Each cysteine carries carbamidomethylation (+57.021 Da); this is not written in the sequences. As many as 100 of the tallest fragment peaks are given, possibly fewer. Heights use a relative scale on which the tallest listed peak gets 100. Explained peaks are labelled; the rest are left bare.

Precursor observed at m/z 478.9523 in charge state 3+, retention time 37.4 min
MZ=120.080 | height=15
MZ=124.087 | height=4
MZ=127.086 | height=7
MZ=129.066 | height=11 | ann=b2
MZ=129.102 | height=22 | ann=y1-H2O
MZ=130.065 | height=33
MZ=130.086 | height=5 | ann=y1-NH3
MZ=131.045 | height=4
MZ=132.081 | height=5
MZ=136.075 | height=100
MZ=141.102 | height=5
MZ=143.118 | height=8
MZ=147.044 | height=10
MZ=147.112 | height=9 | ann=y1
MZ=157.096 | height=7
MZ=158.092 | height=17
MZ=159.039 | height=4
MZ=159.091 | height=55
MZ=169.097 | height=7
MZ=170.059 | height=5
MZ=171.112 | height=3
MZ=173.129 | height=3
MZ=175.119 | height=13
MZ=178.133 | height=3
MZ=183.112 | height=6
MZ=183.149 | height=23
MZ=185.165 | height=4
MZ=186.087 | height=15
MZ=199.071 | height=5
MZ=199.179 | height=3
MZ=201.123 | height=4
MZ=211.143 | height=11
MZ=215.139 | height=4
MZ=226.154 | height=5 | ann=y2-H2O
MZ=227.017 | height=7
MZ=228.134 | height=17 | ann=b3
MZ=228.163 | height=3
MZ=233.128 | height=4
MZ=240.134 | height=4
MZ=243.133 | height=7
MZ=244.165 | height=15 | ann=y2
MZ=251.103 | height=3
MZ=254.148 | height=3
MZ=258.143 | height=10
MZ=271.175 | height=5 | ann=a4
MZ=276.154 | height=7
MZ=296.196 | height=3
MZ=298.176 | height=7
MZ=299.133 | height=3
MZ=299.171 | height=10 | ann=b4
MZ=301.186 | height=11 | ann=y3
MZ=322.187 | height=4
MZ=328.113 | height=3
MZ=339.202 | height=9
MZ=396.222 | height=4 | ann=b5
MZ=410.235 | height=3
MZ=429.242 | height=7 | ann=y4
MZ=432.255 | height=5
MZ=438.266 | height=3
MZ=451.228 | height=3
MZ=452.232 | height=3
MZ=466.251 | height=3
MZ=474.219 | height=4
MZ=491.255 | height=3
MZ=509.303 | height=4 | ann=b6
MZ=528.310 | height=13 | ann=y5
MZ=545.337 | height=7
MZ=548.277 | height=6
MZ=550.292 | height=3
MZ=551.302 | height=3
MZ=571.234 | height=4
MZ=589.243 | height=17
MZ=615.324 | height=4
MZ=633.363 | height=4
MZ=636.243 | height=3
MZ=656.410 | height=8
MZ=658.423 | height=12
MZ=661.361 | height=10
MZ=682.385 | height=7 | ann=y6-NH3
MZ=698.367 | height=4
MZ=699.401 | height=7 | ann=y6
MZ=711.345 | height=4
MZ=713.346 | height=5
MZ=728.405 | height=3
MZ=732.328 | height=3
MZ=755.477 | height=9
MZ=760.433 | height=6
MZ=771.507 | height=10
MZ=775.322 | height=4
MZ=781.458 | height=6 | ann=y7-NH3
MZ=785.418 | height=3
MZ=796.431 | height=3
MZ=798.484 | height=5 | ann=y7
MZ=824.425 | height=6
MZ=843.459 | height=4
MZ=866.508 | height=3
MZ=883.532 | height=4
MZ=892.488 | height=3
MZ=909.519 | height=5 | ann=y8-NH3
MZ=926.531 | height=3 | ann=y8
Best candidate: AGVAPLQVK(+43.01)VQGPK
Certainty: 0.85
Also possible: anything else (prob. 0.15)
PTMs: carbamylation on K9 | Matched intensity: 21% | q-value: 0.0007 | Protein match: Filamin-A (FLNA, P21333) | Location: 1478-1491 | Taxon: Homo sapiens | Observed mass: 1433.835 Da

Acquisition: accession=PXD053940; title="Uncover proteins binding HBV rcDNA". Material from Homo sapiens was analysed. Sample conditions: strain: HepG2-NTCP-K7; material: cell extract; time: 5 min; extract: streptavidin bead pull-down, urea elution. The sample was digested using trypsin. The mass spectrometer used was Orbitrap Exploris 480, with HCD as the fragmentation method.